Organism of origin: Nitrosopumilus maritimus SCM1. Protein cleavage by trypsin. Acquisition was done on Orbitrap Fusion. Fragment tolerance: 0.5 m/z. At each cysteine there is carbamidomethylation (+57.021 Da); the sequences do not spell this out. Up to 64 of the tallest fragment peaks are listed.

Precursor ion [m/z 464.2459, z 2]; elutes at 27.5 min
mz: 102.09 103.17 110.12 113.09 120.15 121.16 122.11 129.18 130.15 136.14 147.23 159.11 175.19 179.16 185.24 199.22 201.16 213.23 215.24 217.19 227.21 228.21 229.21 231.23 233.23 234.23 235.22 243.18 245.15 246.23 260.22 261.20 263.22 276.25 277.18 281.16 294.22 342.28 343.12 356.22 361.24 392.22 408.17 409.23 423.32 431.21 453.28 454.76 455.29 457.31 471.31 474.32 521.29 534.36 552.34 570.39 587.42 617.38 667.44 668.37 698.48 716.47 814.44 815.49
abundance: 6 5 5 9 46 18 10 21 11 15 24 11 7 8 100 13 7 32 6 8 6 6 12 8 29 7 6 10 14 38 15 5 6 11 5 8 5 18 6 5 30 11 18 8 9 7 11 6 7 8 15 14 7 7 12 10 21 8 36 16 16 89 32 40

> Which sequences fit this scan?
LFDEYLK
Posterior probability: 0.99
Close rivals: n/a

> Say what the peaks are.
Imm-F: 120.15
y1-H2O: 129.18
Imm-Y: 136.14
y1: 147.23
a2: 233.23
b2-H2O or y2-NH3: 243.18
y2: 260.22
b2: 261.20
y3: 423.32
p-H2O 2+: 455.29
y4-H2O: 534.36
y4: 552.34
y5: 667.44
y6: 814.44

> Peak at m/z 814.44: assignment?
Ion y6 is the peak at m/z 814.44: the last 6 residues (FDEYLK), charge 1+.